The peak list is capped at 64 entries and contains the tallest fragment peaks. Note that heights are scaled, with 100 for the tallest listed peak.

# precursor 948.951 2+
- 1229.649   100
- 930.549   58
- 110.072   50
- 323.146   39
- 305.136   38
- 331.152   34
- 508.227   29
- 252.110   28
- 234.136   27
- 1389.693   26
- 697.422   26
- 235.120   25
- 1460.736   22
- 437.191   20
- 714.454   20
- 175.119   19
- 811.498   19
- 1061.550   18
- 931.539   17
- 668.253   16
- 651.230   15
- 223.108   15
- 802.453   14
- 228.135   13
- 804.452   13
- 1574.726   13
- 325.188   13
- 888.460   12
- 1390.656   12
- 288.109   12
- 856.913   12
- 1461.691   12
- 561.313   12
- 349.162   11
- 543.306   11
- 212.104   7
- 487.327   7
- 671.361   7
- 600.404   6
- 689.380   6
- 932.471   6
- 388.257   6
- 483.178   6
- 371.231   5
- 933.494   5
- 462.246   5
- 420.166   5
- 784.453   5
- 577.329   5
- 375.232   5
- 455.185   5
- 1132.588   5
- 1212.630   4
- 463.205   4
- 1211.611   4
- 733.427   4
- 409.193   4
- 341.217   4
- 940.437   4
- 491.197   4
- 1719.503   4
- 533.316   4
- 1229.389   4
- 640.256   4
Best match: GQHNAC(cam)PAGAEAGVTTSIR
Est. probability: 99%
Modifications: carbamidomethylation on C6; Theoretical neutral mass: 1895.8908 Da; Observed mass: 1895.887 Da
Explained peaks: 1229.649 y13; 110.072 imm(H); 323.146 b3; 305.136 b3-H2O; 508.227 b5; 252.110 int HN; 1389.693 y14; 1460.736 y15; 437.191 b4; 175.119 y1; 1061.550 y11; 668.253 b6; 651.230 b6-NH3; 228.135 int AGV; 804.452 y8; 483.178 int HNAC(cam); 933.494 y9; 420.166 b4-NH3; 577.329 y5; 375.232 y3; 1132.588 y12; 1212.630 y13-NH3; 733.427 y7; 409.193 a4; 940.437 p-NH3++; 491.197 b5-NH3

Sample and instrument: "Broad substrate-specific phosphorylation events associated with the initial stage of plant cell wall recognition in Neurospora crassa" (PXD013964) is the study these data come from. The material is from Neurospora crassa. The protein sample was treated with trypsin for digestion. Acquisition instrument: Q Exactive.